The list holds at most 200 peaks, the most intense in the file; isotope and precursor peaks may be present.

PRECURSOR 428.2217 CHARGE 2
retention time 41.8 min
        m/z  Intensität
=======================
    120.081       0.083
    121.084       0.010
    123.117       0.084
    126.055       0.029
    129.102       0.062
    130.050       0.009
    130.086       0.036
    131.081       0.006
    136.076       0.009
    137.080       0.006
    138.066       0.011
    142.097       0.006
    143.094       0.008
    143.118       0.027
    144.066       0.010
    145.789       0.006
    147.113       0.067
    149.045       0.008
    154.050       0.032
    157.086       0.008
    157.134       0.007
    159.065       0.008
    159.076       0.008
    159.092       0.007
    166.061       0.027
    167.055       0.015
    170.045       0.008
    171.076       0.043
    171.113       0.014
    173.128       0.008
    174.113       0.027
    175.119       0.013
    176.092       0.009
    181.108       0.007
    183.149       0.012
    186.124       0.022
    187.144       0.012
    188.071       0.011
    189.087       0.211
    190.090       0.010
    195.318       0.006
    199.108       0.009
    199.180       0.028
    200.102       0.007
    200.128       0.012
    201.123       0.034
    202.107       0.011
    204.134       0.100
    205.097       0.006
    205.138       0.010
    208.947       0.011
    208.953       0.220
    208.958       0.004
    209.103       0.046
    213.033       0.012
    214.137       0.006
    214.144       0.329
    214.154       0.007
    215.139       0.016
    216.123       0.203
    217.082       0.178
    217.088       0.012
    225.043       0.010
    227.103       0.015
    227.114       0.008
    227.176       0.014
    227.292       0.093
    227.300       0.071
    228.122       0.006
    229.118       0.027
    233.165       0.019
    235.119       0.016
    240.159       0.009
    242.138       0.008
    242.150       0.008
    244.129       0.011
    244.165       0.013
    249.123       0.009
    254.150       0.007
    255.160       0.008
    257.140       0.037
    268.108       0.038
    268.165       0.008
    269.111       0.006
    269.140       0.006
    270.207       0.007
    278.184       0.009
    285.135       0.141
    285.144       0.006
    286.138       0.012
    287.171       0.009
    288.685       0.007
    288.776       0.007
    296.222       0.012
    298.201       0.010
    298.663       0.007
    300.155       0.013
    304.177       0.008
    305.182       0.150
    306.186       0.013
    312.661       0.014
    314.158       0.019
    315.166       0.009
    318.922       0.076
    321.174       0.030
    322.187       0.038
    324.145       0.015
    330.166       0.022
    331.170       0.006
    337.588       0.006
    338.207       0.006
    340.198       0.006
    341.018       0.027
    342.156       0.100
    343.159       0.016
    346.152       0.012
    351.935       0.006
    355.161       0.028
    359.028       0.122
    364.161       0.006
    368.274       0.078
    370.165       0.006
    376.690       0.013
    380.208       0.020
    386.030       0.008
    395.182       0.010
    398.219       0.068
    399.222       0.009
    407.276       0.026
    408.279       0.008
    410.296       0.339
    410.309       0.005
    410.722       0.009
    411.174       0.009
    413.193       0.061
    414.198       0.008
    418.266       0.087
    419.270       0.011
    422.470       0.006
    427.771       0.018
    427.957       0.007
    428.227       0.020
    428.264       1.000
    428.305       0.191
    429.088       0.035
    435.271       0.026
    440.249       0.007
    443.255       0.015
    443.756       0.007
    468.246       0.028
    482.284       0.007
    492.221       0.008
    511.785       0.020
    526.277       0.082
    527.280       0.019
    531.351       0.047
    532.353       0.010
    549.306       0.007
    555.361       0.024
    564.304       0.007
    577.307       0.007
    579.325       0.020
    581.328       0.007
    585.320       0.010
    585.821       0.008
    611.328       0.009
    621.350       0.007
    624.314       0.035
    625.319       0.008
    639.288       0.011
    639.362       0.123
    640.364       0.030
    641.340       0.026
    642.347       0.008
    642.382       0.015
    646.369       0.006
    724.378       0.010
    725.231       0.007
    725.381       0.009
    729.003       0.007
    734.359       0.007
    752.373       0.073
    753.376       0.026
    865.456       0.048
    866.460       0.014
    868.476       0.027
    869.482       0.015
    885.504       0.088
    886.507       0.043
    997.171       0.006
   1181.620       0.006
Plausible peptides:
* SEILAHW - possible
Neutral mass: 854.429 Da
Peaks accounted for:
205.10	y1
342.16	y2
413.19	y3
526.28	y4
639.36	y5
217.08	b2
330.17	b3
324.15	y2-18
395.18	y3-18
189.09	a2
159.09	Imm-W
190.09	a2 13C
331.17	b3 13C
343.16	y2 13C
414.20	y3 13C
527.28	y4 13C
640.36	y5 13C

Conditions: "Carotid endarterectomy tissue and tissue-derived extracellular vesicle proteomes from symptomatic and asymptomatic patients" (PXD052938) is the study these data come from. The sample derives from Homo sapiens. Protease: trypsin. Instrument: Orbitrap Exploris 480; fragmentation: HCD.